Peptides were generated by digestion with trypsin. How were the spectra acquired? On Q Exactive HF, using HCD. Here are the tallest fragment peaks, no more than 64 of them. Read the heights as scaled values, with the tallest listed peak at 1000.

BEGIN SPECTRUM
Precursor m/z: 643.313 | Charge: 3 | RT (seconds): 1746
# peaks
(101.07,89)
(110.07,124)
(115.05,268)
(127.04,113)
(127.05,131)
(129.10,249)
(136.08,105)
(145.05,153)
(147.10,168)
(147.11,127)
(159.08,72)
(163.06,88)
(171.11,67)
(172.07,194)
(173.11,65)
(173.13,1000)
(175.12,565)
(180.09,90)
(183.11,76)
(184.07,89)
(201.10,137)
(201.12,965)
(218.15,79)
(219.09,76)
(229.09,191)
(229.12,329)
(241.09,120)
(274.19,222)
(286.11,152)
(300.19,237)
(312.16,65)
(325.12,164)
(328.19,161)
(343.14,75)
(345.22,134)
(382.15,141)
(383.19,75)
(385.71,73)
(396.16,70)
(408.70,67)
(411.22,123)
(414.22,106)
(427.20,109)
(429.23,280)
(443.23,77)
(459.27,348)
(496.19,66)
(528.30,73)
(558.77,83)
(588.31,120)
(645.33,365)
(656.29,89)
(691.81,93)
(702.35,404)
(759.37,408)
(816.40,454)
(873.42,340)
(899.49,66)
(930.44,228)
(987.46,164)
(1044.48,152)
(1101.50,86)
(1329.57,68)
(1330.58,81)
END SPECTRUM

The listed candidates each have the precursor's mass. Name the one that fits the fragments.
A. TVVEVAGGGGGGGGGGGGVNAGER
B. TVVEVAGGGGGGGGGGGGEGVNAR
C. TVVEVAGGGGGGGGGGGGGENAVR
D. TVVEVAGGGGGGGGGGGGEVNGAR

Answer: C, TVVEVAGGGGGGGGGGGGGENAVR. Matching the b and y ions to the spectrum gives 16 for A, 17 for B, 20 for C and 16 for D.

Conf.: 0.99
Assigned peaks:
internal GG 115.05
internal VA 171.11
internal GGG 172.07
y3 2+ 173.11
a2 173.13
y1 175.12
b2-H2O 183.11
b2 201.12
internal GGGG 229.09
internal VE 229.12
y2 274.19
b3 300.19
internal VVE 328.19
y3 345.22
y9 2+ 408.70
b4-H2O 411.22
b4 429.23
y4 459.27
b5 528.30
y5 588.31
y6 645.33
y18-H2O 2+ 656.29
y19-H2O 2+ 691.81
y7 702.35
y8 759.37
y9 816.40
y10 873.42
y11 930.44
y12 987.46
y13 1044.48
y14 1101.50